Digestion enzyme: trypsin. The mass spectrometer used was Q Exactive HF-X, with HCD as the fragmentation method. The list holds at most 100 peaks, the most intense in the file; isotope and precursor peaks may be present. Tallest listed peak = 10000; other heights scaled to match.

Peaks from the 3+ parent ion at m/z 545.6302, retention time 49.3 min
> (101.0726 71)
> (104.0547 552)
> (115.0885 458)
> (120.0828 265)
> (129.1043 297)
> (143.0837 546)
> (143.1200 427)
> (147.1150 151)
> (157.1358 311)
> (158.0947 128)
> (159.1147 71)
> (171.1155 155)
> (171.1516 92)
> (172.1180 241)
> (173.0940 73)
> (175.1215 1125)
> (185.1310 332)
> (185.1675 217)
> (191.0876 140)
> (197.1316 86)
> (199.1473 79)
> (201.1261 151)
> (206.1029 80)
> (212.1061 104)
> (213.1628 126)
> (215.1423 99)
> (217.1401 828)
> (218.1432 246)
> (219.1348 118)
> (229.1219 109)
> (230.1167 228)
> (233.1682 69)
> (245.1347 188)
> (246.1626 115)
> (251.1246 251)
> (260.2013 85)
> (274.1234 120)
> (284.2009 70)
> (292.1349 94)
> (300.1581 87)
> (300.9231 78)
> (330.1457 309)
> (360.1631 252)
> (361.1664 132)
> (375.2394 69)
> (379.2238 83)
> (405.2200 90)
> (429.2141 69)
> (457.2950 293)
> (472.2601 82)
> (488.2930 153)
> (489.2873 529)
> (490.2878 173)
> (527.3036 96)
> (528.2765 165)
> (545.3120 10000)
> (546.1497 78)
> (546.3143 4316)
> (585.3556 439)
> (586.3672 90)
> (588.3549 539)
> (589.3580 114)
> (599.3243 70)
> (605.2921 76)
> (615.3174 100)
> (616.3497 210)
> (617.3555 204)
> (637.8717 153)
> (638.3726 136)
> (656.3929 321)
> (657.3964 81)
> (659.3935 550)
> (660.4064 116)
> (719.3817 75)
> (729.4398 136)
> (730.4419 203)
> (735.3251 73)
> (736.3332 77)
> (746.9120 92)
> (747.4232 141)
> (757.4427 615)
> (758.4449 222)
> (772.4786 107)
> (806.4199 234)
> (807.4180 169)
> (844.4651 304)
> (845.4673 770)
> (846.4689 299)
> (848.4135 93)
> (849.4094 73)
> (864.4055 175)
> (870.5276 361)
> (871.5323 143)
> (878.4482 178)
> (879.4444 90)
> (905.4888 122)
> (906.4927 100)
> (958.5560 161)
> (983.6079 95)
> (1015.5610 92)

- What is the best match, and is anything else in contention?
  AASMGSFLLTAGAPGKR
ID confidence: 0.90

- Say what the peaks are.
  104.05 [imm. M], 115.09 [a2], 120.08 [imm. F], 143.08 [b2], 158.09 [y1-17], 175.12 [y1], 212.11 [b3-18], 230.12 [b3], 274.12 [internal GSF-18], 292.13 [internal GSF], 379.22 [y8(2+)], 405.22 [internal GSFL], 457.30 [y4], 585.36 [y6], 637.87 [y13(2+)], 638.37 [y13(2+) 13C], 656.39 [y7], 657.40 [y7 13C], 746.91 [y15(2+)], 757.44 [y8], 758.44 [y8 13C], 870.53 [y9], 871.53 [y9 13C], 878.45 [b9], 879.44 [b9 13C], 983.61 [y10]

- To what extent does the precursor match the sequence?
  The m/z should be 545.6276 in theory, so the error is +4.7 ppm.

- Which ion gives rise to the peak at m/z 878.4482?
  That peak, m/z 878.4482, is b9: the first 9 residues (AASMGSFLL), charge 1+.

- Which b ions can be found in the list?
  b2, b3 and b9.